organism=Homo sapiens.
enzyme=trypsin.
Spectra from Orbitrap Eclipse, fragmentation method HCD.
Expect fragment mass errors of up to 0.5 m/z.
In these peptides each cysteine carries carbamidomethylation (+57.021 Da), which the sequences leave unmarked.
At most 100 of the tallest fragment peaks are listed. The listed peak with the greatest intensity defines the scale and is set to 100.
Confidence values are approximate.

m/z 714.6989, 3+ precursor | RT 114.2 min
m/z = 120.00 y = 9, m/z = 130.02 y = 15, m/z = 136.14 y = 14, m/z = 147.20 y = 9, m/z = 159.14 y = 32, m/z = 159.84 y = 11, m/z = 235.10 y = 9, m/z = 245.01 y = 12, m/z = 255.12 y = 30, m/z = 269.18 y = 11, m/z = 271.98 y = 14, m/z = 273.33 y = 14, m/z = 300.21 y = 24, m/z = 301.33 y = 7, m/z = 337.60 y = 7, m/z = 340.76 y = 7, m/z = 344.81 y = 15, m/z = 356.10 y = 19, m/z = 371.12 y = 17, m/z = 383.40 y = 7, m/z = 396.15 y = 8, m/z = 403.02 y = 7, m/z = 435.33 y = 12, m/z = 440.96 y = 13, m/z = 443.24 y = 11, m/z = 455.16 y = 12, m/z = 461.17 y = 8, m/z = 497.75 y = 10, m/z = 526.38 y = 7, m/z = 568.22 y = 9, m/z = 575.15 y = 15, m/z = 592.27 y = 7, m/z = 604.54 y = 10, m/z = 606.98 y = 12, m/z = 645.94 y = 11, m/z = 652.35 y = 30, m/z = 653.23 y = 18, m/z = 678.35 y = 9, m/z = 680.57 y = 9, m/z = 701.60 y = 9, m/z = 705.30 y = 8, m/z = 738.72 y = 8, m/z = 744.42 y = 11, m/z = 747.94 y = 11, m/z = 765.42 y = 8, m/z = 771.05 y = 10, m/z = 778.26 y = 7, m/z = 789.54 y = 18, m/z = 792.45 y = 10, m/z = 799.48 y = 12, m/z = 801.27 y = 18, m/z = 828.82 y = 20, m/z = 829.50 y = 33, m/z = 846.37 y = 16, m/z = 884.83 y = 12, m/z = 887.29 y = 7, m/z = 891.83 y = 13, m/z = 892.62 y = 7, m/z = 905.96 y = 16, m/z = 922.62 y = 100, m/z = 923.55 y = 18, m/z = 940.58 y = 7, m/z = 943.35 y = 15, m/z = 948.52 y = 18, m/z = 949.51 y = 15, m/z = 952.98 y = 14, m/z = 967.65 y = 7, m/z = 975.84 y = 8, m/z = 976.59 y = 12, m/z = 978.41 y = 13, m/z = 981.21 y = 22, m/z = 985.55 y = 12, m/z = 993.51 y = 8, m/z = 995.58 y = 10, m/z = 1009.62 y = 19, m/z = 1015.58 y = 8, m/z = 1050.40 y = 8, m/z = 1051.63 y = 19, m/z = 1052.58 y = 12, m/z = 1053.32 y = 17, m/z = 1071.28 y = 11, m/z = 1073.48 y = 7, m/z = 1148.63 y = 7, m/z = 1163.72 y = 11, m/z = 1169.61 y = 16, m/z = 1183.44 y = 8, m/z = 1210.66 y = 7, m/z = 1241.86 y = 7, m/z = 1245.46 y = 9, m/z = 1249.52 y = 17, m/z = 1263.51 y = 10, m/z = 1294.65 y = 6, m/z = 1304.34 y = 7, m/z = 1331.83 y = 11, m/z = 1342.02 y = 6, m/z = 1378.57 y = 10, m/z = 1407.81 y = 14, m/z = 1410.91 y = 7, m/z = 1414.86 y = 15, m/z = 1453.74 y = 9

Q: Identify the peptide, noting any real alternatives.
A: WLGEGPTPHPFASLPFGFGK (very strong, 99%)

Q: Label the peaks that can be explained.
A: 120.00 is immonium F, 147.20 is y_1, 159.14 is immonium W, 300.21 is b_2, 383.40 is y_7++, 645.94 is b_12++, 652.35 is y_6, 680.57 is b_13-H2O++, 701.60 is y_13++, 765.42 is y_7, 828.82 is y_16++, 978.41 is y_19++

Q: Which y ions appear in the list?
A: y1, y6, y7, y13, y16 and y19.

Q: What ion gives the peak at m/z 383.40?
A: The ion observed at m/z 383.40 is y_7++. It represents the last 7 residues (LPFGFGK), charge 2+.

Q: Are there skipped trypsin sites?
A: The peptide contains none.

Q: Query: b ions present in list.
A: b2 and b12.